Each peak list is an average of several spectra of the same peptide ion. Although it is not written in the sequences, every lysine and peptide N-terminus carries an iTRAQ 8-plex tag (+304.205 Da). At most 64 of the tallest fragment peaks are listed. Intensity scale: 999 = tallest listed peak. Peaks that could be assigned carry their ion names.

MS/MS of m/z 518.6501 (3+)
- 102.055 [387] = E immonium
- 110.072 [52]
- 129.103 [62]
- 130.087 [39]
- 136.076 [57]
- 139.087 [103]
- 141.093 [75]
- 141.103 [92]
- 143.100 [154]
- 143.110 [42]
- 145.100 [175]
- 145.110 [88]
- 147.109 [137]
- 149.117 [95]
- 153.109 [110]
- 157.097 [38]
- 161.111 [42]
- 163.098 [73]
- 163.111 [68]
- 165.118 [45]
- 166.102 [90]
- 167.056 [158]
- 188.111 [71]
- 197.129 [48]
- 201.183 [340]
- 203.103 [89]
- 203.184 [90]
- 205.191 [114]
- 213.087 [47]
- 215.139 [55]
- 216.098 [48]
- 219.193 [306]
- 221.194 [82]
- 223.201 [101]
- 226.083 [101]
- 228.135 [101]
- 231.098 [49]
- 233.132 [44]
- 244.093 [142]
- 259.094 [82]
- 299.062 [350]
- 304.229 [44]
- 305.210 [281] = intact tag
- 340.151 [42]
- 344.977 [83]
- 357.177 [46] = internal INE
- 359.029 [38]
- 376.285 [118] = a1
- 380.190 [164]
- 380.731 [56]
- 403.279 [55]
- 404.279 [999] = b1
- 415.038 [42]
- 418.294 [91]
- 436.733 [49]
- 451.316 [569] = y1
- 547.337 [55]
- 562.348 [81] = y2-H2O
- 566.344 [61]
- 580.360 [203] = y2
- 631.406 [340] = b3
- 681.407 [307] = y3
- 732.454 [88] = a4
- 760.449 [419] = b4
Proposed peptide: VINELTEK - 99%
Calculated mass: 1552.9286 Da | Matched intensity: 44% | Stretches of unproven order: I2-N3

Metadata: The sample was obtained from Escherichia coli. Fragmentation = HCD.